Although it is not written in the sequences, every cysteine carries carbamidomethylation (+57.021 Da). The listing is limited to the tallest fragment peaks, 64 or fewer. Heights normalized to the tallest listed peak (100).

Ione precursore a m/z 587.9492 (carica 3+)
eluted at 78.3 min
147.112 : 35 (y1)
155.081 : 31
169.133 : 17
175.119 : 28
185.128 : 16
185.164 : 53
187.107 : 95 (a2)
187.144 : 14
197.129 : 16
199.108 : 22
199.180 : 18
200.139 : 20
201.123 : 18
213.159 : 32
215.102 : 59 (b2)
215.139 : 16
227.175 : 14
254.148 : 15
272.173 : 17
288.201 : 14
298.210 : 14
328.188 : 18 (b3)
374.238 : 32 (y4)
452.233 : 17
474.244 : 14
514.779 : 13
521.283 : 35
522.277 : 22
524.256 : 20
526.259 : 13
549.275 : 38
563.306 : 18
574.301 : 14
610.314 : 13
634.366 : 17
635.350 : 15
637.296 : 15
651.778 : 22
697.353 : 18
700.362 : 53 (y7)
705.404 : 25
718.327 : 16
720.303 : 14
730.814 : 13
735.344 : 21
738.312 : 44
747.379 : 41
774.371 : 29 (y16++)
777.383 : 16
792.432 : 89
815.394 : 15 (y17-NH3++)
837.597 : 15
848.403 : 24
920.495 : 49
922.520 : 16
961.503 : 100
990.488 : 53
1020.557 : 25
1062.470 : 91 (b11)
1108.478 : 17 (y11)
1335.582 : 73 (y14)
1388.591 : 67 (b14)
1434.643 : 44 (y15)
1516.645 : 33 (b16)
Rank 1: DVLVGGLSPADPNDAGVK with a calcium ion in place of two protons (+37.947 Da); the site is not settled, probability 40%
Neutral mass: 1760.826 Da

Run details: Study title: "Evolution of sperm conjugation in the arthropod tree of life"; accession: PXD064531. The study traces how sperm conjugation evolved across arthropods and uses comparative proteomics of spermatostyles (sperm conjugate structures) from true bugs to test for molecular convergence with beetles. Spermatostyles pooled from several males were prepared in two replicate samples per species, each split into four gel slices. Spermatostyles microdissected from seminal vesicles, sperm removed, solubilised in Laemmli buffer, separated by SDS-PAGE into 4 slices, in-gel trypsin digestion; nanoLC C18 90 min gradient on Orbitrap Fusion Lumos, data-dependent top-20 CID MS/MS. Sample details: organism: Cuerna striata; material: spermatostyles (pooled from several males); extract: SDS-PAGE gel slice, in-gel tryptic digest; fraction: gel slice 3. Digestion enzyme: trypsin. What were the spectra measured on? Orbitrap Fusion Lumos.